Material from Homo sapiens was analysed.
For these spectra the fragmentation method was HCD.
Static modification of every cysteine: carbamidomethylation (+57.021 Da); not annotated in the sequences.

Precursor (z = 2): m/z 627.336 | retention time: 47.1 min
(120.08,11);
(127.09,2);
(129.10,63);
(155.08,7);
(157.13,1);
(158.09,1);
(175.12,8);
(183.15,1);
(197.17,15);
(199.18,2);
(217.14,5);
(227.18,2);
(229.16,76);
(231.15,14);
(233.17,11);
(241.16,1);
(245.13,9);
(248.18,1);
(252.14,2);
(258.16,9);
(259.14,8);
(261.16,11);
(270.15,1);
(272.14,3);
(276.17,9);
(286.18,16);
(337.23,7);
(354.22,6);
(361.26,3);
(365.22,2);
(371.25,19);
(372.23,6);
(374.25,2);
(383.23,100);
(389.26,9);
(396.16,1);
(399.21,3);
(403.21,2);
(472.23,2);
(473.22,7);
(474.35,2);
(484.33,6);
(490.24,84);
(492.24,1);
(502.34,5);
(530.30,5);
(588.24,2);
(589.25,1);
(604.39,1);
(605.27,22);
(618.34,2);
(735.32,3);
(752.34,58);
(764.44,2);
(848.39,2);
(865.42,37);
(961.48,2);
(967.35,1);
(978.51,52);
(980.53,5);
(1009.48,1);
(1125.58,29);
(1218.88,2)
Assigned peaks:
175.12  y1 +R
403.21  y3 +NN
490.24  y4 +S
605.27  y5 +D
752.34  y6 +F
865.42  y7 +L
978.51  y8 +L
1125.58  y9 +F
276.17  b2 +KF
389.26  b3 +L
502.34  b4 +L
764.44  b6 +FD
158.09  y1-17
272.14  y2-17
472.23  y4-18
473.22  y4-17
588.24  y5-17
735.32  y6-17
848.39  y7-17
961.48  y8-17
258.16  b2-18
259.14  b2-17
371.25  b3-18
372.23  b3-17
484.33  b4-18
248.18  a2
361.26  a3
474.35  a4
618.34  precursor-18(2+)
199.18  LL-28 internal
227.18  LL internal
233.17  FL-28 internal
261.16  FL internal
374.25  FLL internal
120.08  immonium F
Rank 1: KFLLFDSNNR
Posterior probability: 0.90
Theoretical neutral mass: 1252.6564 Da
Bond coverage: 8 of 9
Observed mass: 1252.657 Da